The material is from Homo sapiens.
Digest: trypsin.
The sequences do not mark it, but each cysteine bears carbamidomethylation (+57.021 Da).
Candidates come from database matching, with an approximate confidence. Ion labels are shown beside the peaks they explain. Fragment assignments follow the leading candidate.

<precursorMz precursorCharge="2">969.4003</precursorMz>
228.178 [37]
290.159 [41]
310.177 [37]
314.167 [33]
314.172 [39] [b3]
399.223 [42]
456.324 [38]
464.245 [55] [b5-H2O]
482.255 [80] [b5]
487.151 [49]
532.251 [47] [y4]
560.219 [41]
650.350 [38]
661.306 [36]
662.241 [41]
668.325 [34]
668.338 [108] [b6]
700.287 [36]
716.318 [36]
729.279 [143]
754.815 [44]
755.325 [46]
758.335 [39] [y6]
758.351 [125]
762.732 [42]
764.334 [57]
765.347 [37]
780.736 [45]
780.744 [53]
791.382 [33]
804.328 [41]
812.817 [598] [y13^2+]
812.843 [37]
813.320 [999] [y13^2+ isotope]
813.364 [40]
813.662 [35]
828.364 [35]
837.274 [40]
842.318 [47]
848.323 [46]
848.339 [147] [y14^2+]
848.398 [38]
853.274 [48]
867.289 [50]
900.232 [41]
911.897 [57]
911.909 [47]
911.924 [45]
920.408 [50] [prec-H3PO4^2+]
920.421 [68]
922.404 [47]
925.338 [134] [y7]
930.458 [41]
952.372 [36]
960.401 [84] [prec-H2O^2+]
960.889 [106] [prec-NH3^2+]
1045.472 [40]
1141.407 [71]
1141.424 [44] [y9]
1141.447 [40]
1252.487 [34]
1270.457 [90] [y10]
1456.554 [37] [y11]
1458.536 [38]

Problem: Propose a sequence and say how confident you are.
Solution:
* ELAPAWEDTS(+79.97)PEQDNR 98%

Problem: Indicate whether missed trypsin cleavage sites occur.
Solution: None.

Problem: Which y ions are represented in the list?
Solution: y4, y6, y7, y9, y10, y11, y13 and y14.